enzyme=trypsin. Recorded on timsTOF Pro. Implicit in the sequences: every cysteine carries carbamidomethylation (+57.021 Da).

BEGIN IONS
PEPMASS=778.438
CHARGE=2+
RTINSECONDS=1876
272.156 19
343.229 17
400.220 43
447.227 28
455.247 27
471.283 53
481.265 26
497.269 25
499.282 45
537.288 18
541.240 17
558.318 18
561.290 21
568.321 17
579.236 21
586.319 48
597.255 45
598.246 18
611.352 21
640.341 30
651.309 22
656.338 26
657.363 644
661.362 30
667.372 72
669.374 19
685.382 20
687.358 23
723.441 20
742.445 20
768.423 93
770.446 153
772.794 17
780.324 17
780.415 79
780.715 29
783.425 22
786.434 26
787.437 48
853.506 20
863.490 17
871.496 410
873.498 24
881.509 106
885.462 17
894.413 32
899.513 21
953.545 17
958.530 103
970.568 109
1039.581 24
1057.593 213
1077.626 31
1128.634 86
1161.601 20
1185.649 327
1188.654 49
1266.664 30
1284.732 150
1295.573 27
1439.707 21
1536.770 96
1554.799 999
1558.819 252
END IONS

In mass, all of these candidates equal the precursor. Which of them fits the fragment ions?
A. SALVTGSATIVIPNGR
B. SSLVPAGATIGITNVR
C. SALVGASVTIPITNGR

It's C: SALVGASVTIPITNGR.

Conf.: secure, 99%
Fragment assignments:
y(4)	447.227
y(6)	657.363
y(7)	770.446
y(8)	871.496
y(9)	970.568
y(10)	1057.593
y(11)	1128.634
y(12)	1185.649
y(13)	1284.732
b(3)	272.156
b(6)	499.282
b(7)	586.319
b(8)	685.382
b(9)	786.434
b(10)	899.513
y(6)-NH3	640.341
y(9)-NH3	953.545
y(10)-H2O	1039.581
b(6)-H2O	481.265
b(8)-H2O	667.372
b(9)-H2O	768.423
b(10)-H2O	881.509
a(7)	558.318